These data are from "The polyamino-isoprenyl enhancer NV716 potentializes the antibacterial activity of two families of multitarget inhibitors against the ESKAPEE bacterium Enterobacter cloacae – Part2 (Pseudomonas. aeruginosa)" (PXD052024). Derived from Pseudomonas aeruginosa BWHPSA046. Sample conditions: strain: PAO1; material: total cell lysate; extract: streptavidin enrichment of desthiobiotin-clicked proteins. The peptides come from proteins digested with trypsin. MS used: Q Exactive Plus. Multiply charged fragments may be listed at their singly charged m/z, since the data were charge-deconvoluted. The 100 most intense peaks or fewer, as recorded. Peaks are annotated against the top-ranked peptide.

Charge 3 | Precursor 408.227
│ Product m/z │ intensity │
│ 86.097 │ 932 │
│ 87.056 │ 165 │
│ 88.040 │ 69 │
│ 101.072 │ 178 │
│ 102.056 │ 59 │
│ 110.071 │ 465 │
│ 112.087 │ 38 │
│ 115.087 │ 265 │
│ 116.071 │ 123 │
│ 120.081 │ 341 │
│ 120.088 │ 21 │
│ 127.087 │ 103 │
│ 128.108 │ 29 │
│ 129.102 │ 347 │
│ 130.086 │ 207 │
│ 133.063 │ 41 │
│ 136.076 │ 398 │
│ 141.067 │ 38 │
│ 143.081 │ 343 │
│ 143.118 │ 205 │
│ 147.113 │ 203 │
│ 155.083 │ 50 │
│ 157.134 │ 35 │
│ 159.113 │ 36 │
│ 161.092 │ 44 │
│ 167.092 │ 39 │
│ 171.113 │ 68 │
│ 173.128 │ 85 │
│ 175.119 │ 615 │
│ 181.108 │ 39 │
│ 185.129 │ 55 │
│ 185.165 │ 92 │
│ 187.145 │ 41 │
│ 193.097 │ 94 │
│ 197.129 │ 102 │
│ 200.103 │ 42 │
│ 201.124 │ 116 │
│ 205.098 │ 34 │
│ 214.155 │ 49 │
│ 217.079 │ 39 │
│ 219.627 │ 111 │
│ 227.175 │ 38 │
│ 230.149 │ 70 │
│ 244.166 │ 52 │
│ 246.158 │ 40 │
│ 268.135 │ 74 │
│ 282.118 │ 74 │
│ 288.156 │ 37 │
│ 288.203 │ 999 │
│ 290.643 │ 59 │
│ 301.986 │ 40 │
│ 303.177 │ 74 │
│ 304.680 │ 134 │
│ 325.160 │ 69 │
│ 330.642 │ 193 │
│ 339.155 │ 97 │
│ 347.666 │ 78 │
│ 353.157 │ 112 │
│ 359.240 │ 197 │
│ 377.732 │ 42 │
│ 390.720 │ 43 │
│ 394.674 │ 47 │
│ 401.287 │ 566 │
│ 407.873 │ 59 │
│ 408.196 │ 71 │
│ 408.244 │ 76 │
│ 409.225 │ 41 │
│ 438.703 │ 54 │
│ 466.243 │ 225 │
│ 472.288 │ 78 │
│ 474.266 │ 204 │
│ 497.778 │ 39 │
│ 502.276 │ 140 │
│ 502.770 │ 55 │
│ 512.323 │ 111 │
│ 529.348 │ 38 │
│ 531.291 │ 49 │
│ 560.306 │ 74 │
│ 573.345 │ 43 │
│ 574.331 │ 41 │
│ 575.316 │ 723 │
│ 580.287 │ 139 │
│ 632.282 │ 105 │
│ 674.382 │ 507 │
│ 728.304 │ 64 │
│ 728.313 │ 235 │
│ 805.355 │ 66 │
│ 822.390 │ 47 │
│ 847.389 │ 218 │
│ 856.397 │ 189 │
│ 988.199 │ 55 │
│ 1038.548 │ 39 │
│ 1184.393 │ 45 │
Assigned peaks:
288.20  y2
86.10  immonium L/I
175.12  y1
401.29  y3
110.07  immonium H
466.24  b5
101.07  immonium Q
87.06  immonium N
580.29  b6
353.16  b4
512.32  y4-NH3
339.16  b7-NH3++
347.67  b7++
282.12  b3
325.16  a4
805.36  b8-NH3
290.64  b6++
531.29  y9-NH3++
822.39  b8
529.35  y4
112.09  immonium R-NH3
Possible identities:
#1 SGHALNNQLLR [99%]
Molecular formula: C51H87N19O16 | Calculated monoisotopic mass: 1221.6578 Da | Explained intensity: 38% | Cleavages seen: 8 of 10 | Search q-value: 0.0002 | Species: Pseudomonas aeruginosa | Neutral mass: 1221.659 Da | Residues the ladder does not order: S1-H3